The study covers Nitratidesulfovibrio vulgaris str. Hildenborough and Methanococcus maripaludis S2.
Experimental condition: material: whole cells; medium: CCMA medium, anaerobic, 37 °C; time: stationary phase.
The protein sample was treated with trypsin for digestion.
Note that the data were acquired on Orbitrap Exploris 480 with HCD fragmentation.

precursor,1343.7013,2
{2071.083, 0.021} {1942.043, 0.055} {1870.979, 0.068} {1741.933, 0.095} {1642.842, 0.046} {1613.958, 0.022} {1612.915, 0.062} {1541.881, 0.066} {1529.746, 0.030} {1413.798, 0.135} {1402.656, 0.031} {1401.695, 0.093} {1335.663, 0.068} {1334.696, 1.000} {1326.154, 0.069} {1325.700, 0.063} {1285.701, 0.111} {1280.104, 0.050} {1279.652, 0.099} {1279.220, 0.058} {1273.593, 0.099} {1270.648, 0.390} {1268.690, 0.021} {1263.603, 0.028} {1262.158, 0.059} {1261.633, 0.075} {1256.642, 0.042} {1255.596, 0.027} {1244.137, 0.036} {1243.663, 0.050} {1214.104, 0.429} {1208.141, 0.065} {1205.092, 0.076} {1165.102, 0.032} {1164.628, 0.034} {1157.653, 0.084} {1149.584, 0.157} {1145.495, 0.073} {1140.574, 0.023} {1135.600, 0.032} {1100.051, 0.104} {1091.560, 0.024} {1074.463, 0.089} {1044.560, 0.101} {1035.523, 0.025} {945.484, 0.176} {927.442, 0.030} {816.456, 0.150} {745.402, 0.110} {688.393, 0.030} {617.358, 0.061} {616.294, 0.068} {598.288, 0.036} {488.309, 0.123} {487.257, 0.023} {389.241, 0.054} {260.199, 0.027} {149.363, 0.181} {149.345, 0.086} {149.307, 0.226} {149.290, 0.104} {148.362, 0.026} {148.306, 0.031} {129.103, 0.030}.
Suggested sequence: EAASKEEAEEAKKQLVEAGAEVEIK, 0.99
Formula: C114H192N30O44
Cleavages seen: 22 of 24
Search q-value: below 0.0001
Protein: Large ribosomal subunit protein bL12 (rplL, Q727C8)
Species: Nitratidesulfovibrio vulgaris
Precursor neutral mass: 2685.388 Da
Fragment ions:
| m/z | ion |
|---|---|
| 1334.696 | parent-H2O++ |
| 1214.104 | b23++ |
| 1270.648 | b24++ |
| 945.484 | y9 |
| 1149.584 | b22++ |
| 816.456 | y8 |
| 1413.798 | y13 |
| 488.309 | y4 |
| 1285.701 | y12 |
| 745.402 | y7 |
| 1100.051 | b21++ |
| 1044.560 | y10 |
| 1273.593 | b12 |
| 1401.695 | b13 |
| 1074.463 | b10 |
| 1157.653 | y11 |
| 1205.092 | b23-H2O++ |
| 1261.633 | b24-H2O++ |
| 1145.495 | b11 |
| 1870.979 | y17 |
| 616.294 | b6 |
| 1541.881 | y14 |
| 1208.141 | y22++ |
| 1612.915 | y15 |
| 617.358 | y5 |
| 1942.043 | y18 |
| 389.241 | y3 |
| 1243.663 | y23++ |
| 1642.842 | b15 |
| 598.288 | b6-H2O |
| 1164.628 | y21++ |
| 688.393 | y6 |
| 1529.746 | b14 |
| 129.103 | y1-H2O |
| 927.442 | b17-NH3++ |
| 260.199 | y2 |
| 1255.596 | b12-H2O |
| 1035.523 | b20++ |
| 1091.560 | y20-H2O++ |
| 1140.574 | b22-H2O++ |
| 487.257 | b5 |
| 1268.690 | y12-NH3 |
| 2071.083 | y19 |